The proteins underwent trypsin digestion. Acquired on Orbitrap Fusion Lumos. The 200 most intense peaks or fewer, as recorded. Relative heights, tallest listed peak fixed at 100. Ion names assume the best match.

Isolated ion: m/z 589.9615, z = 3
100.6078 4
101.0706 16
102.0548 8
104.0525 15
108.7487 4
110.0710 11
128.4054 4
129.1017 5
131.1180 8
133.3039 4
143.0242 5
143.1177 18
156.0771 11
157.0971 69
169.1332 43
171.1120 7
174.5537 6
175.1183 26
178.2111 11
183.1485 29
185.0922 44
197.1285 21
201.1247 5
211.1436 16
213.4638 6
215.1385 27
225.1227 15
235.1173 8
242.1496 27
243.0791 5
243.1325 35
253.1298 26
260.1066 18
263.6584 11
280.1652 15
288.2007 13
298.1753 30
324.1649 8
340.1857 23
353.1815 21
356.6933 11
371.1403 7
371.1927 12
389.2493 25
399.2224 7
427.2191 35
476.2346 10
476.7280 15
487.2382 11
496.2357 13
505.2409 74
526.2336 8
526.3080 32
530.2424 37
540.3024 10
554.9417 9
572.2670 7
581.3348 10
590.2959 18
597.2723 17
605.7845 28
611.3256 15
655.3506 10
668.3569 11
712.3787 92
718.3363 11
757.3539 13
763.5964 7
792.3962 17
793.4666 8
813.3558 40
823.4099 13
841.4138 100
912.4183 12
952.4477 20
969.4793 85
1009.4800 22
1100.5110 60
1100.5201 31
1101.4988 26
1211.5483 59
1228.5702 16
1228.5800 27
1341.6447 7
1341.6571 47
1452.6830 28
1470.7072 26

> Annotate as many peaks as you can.
175.1183 y1
288.2007 y2
389.2493 y3
526.3080 y4
263.6584 y4++
655.3506 y5
712.3787 y6
356.6933 y6++
841.4138 y7
969.4793 y8
1100.5110 y9
1228.5702 y10
1341.6571 y11
1470.7072 y12
792.3962 y13++
185.0922 b2
298.1753 b3
427.2191 b4
540.3024 b5
668.3569 b6
823.4099 y7-H2O
952.4477 y8-NH3
476.2346 y8-H2O++
476.7280 y8-NH3++
1211.5483 y10-NH3
605.7845 y10-H2O++
1452.6830 y12-H2O
280.1652 b3-H2O
157.0971 a2
399.2224 a4
183.1485 internal-PL-CO
197.1285 internal-TI-H2O
211.1436 internal-PL
215.1385 internal-TI
225.1227 internal-LE-H2O
242.1496 internal-LQ
243.1325 internal-LE
260.1066 internal-QM
340.1857 internal-PLE
353.1815 internal-ELQ-H2O
371.1927 internal-ELQ
101.0706 imm(Q)
102.0548 imm(E)
104.0525 imm(M)
110.0710 imm(H)

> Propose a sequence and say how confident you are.
SPLELQMQEGEHTIR (prob. 0.99)

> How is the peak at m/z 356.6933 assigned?
m/z 356.6933, ion y6++, the last 6 residues (GEHTIR), charge 2+.

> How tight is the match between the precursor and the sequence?
The error is +0.3 ppm, given a calculated m/z of 589.9613.

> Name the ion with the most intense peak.
m/z: 841.4138 | Ion: y7 | Description: the last 7 residues (EGEHTIR), charge 1+

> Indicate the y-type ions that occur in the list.
y1, y2, y3, y4, y5, y6, y7, y8, y9, y10, y11, y12 and y13.